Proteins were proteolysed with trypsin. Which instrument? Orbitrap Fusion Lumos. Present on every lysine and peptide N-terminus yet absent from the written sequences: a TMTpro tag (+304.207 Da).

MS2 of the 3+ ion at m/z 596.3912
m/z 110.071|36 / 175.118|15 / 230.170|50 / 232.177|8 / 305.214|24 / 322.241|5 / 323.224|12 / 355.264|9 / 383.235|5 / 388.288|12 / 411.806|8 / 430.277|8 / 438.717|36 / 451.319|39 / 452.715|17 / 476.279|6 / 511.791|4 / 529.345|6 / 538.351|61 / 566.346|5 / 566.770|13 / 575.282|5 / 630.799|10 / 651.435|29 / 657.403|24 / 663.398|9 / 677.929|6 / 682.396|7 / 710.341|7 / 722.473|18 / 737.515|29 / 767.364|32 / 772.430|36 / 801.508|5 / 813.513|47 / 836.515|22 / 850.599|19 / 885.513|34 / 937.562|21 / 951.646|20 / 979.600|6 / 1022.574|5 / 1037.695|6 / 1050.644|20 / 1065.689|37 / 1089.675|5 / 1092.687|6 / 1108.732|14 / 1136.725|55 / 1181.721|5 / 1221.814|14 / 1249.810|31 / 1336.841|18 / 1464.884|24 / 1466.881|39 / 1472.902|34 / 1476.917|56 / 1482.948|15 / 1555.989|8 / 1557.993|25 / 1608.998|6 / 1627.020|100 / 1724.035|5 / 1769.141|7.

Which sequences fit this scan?
KLTNALSK
Match confidence: 0.99

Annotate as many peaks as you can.
538.351 y2; 1136.725 b5; 451.319 y1; 1065.689 b4; 1249.810 b6; 737.515 b1; 651.435 y3; 305.214 whole tag; 836.515 y5; 937.562 y6; 1050.644 y7; 951.646 b3; 850.599 b2; 1336.841 b7; 722.473 y4; 1108.732 a5; 1221.814 a6; 1037.695 a4